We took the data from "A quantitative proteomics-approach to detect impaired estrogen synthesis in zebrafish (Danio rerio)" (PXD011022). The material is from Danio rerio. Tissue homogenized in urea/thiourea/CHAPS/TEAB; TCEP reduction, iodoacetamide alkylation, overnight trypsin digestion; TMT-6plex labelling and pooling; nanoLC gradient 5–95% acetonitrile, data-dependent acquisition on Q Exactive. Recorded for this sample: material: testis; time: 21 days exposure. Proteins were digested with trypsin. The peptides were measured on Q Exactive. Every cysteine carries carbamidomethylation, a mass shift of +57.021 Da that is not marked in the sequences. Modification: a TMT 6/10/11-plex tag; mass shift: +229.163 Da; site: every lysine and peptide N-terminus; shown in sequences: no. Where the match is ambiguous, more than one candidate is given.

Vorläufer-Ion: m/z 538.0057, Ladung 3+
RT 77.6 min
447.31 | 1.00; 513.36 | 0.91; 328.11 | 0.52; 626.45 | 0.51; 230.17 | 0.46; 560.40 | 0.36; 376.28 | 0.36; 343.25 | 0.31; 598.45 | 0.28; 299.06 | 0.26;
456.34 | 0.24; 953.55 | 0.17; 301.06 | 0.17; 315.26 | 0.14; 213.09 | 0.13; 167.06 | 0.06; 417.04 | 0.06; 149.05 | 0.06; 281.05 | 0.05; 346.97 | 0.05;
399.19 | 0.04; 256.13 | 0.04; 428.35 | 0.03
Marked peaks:
  376.28 y1 +K
  447.31 y2 +A
  560.40 y3 +I
  343.25 b1 +L
  456.34 b2 +I
  513.36 b3 +G
  626.45 b4 +I
  953.55 b7 +PDD
  315.26 a1
  428.35 a2
  598.45 a4
  213.09 int(PD)
  328.11 int(PDD)
  230.17 tag ion
Candidate sequences:
1. LIGIPDDVIAK | 99%
Mods: only the fixed ones
Calculated monoisotopic mass: 1611.0013 Da
Precursor mass error: -3.7 ppm
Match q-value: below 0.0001
Species: Danio rerio
Measured neutral mass: 1610.995 Da
Stretches of unproven order: P5-D7